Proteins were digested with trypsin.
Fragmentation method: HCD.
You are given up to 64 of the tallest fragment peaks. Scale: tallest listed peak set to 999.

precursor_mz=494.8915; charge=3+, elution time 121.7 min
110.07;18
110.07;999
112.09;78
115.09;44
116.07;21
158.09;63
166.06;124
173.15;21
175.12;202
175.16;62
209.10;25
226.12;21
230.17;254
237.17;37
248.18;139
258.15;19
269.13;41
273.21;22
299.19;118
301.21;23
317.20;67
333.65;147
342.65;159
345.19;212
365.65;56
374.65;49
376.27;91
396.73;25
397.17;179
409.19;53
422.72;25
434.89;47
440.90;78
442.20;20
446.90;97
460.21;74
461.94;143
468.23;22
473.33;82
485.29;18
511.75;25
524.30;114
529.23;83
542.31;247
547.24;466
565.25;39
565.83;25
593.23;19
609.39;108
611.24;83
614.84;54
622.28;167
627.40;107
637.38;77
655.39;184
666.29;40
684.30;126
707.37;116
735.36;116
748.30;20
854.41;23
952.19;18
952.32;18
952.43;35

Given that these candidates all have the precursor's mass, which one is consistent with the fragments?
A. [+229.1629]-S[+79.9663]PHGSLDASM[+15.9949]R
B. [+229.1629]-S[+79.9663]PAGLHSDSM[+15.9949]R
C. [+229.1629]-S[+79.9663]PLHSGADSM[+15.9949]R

It is B, [+229.1629]-S[+79.9663]PAGLHSDSM[+15.9949]R. Looking at matched b and y ions, we get 3 for A, 8 for B and 3 for C.

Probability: 0.99
Assigned peaks:
110.07	imm. H
112.09	imm. R-NH3
158.09	y1-NH3
175.12	y1
226.12	internal-PAG
230.17	tag ion
258.15	y2-CH4SO
342.65	y6-CH4SO++
345.19	y3-CH4SO
365.65	y6-H2O++
374.65	y6++
397.17	b1
460.21	y4-CH4SO
524.30	b4-H3PO4
547.24	b3-H2O
565.25	b3
593.23	y5-H2O
611.24	y5
622.28	b4
637.38	b5-H3PO4
684.30	y6-CH4SO
707.37	a5
735.36	b5
748.30	y6
854.41	b6-H2O